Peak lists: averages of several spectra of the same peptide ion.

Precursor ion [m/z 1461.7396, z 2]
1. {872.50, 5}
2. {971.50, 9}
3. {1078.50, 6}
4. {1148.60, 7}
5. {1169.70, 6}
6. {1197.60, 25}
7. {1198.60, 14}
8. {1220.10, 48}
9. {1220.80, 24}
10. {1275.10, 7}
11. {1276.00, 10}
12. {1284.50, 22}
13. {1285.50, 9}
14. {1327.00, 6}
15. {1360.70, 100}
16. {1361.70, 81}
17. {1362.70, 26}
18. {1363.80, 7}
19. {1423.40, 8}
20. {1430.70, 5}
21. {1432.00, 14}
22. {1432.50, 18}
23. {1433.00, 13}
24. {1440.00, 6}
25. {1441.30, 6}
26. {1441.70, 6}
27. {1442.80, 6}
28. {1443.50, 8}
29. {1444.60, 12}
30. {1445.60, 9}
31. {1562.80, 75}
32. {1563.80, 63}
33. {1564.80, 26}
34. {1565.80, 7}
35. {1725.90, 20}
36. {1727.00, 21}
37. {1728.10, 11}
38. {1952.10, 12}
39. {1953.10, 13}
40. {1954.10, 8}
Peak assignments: y7 872.50, y9 1148.60, y11 1360.70, y14 1725.90, y16 1952.10, y21++ 1220.10, y22++ 1284.50, b9 971.50, b11 1197.60, b14 1562.80, y22-H2O++ 1275.10, b13-NH3 1430.70, a11 1169.70, b11 M+1 1198.60, y11 M+1 1361.70, b14 M+1 1563.80, y14 M+1 1727.00, y16 M+1 1953.10
Proposed peptide: ILEEGMAARPEHIDVIYLHGYGWPR
Reliability: 90%
Formula: C134H200N36O36S | Calculated mass: 2921.4647 Da | Explained intensity: 68% | Bonds covered: 7 of 24 | Protein: Peroxisomal bifunctional enzyme (Ehhadh, P07896) | Residues: 633-657 | Species: Rattus norvegicus

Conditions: The sample under study is from Rattus norvegicus. Fragmentation: CID. MS2 resolution: low (0.5 m/z tolerance).